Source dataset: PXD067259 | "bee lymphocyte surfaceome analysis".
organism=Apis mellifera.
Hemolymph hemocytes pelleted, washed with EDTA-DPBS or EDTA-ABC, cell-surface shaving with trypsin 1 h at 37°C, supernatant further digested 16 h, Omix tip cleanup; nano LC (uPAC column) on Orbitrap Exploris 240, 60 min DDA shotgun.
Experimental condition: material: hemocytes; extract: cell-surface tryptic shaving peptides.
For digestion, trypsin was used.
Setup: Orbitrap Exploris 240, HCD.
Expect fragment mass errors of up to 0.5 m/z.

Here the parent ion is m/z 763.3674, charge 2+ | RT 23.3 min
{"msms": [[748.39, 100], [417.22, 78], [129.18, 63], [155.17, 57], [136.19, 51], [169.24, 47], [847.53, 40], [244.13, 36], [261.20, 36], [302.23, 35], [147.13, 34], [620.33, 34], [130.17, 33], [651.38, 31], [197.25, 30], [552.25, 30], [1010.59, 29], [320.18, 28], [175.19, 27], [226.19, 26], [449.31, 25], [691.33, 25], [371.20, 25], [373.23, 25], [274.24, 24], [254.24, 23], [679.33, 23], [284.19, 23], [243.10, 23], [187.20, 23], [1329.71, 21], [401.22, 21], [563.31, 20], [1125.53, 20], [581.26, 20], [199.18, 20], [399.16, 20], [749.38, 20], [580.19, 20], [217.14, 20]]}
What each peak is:
y1: 147.13
y2: 261.20
y4: 449.31
y5: 563.31
y6: 620.33
y7: 691.33
y8: 748.39
y9: 847.53
y10: 1010.59
y11: 1125.53
y13: 1329.71
b2: 197.25
b3: 254.24
b4: 401.22
b6: 679.33
y1-H2O: 129.18
y2-H2O: 243.10
y2-NH3: 244.13
a2: 169.24
a3: 226.19
a4: 373.23
a6: 651.38
imm Y: 136.19
y8 13C: 749.38
Putative peptide: VPGFDYVGAGNSTNK [99%]
Mods: none; Elemental formula: C67H100N18O23; Calculated monoisotopic mass: 1524.7209 Da; Explained intensity: 63%; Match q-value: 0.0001; Protein match: RNA helicase (413074, A0A7M7R679); Organism: Apis mellifera; Residues the ladder does not order: V1-P2, S12-T13